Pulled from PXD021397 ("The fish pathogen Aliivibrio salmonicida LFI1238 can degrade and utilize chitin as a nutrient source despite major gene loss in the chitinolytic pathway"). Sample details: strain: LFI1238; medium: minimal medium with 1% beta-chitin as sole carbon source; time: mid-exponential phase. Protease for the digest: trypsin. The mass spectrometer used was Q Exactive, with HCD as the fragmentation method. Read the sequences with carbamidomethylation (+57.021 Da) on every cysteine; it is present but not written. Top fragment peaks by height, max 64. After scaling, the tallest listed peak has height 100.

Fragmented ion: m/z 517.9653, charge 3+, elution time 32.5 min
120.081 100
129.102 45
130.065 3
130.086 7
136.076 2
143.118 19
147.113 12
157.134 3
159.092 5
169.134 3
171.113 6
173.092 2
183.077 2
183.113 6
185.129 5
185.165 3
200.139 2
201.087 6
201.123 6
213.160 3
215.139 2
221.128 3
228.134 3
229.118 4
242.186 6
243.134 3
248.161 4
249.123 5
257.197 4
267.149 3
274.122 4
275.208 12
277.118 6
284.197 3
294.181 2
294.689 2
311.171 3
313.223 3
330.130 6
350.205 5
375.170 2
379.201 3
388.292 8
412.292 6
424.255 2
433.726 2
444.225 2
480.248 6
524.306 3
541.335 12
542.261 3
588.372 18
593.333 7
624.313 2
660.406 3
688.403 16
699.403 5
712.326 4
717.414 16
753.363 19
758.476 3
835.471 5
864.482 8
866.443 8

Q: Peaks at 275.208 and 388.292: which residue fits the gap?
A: Spacing 113.084 -> leucine or isoleucine (L/I), residue mass 113.084.

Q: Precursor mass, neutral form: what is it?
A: The expression (m/z − 1.00728) × 3 evaluates to 1550.874 Da.

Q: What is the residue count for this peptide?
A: A total of 13 residues.

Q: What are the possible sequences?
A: KALVEFFEAEIKK, confident, 99%

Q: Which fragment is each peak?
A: 120.081 imm. F; 129.102 y1-H2O+; 130.086 y1-NH3+; 147.113 y1+; 157.134 internal-AL-CO; 173.092 internal-EA-CO; 183.077 internal-EA-H2O; 183.113 b2-NH3+; 185.129 internal-AL; 185.165 internal-LV-CO; 200.139 b2+; 201.087 internal-EA; 201.123 internal-VE-CO; 213.160 internal-LV; 215.139 internal-EI-CO; 229.118 internal-VE; 242.186 internal-IK; 243.134 internal-EI; 249.123 internal-EF-CO; 257.197 y2-H2O+; 275.208 y2+; 277.118 internal-EF; 284.197 internal-ALV; 294.689 y5++; 313.223 b3+; 330.130 internal-EAE; 350.205 y6-H2O++; 388.292 y3+; 412.292 b4+; 524.306 b5-NH3+; 541.335 b5+; 588.372 y5+; 660.406 a6+; 688.403 b6+; 699.403 y6-H2O+; 717.414 y6+; 835.471 b7+; 864.482 y7+